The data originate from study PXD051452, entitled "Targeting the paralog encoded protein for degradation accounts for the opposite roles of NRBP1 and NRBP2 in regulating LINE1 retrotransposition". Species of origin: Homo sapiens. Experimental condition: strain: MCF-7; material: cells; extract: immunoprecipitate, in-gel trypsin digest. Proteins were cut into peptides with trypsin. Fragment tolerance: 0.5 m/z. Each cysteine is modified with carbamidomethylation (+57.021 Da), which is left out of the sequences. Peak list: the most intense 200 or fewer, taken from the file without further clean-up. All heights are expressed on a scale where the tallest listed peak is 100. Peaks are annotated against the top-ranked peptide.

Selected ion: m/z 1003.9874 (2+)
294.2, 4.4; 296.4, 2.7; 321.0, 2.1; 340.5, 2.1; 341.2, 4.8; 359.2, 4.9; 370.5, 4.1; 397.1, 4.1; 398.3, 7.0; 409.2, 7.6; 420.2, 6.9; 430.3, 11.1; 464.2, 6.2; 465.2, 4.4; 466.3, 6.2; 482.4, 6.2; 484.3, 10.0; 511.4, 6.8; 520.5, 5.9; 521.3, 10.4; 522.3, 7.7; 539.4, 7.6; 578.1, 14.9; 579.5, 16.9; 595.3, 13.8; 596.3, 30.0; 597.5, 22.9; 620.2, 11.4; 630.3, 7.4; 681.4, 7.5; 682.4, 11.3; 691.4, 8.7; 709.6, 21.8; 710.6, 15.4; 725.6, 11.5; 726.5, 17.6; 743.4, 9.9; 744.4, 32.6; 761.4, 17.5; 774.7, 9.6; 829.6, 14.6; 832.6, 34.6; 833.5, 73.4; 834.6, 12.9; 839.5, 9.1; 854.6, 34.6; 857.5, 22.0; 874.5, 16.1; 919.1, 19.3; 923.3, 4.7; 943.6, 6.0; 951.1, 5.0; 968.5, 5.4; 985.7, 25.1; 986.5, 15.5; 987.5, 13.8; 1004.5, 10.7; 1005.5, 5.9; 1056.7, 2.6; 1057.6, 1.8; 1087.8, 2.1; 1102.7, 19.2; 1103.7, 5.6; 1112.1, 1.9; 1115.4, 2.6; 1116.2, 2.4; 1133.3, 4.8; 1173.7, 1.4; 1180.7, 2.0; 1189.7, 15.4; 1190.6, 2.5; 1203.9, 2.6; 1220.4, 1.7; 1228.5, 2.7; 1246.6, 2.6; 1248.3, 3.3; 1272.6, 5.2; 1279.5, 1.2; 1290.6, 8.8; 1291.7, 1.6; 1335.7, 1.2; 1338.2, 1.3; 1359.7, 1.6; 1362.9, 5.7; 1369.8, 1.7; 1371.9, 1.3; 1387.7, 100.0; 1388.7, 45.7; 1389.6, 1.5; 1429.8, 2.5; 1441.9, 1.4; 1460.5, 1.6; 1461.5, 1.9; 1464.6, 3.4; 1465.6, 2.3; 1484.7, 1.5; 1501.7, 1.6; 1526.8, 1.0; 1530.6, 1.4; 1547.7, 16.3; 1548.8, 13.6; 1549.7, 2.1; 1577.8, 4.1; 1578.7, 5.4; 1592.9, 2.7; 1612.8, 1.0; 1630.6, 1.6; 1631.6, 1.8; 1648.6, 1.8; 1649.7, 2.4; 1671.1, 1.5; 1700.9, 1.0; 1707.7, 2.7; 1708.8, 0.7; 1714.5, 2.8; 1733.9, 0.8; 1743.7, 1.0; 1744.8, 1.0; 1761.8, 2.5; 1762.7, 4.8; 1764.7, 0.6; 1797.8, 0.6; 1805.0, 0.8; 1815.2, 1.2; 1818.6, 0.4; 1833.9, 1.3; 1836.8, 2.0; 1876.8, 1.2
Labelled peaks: y3 359.2, y4 430.3, y6 761.4, y7 874.5, y9 1102.7, y10 1189.7, y10++ 595.3, y11 1290.6, y12 1387.7, y13 1547.7, y13++ 774.7, y14 1707.7, y14++ 854.6, y15 1836.8, y15++ 919.1, y16++ 968.5, b5 620.2, b11 1246.6, b12 1464.6, b13 1577.8, b15 1761.8, y3-H2O 341.2, y6-H2O 743.4, y6-NH3 744.4, y7-NH3 857.5, y11-H2O 1272.6, b10-H2O 1115.4, b11-H2O 1228.5, y9 M+1 1103.7, y10 M+1 1190.6, y11 M+1 1291.7, y12 M+1 1388.7, b12 M+1 1465.6, y13 M+1 1548.8, y14 M+1 1708.8
Suggested sequence: AVECCPTSVELW[+31.9898]LALAR
ID confidence: 0.90
Could also be: none close
PTMs: dioxidation on W12; Elemental formula: C86H139N23O28S2; Monoisotopic mass: 2005.9601 Da; Bonds covered: 14 of 16; From protein: Pre-mRNA-processing factor 6 (PRPF6, O94906); Location: 426-442; Organism: Homo sapiens; Neutral mass: 2005.960 Da; Order not shown by the fragments: V9-E10, A16-R17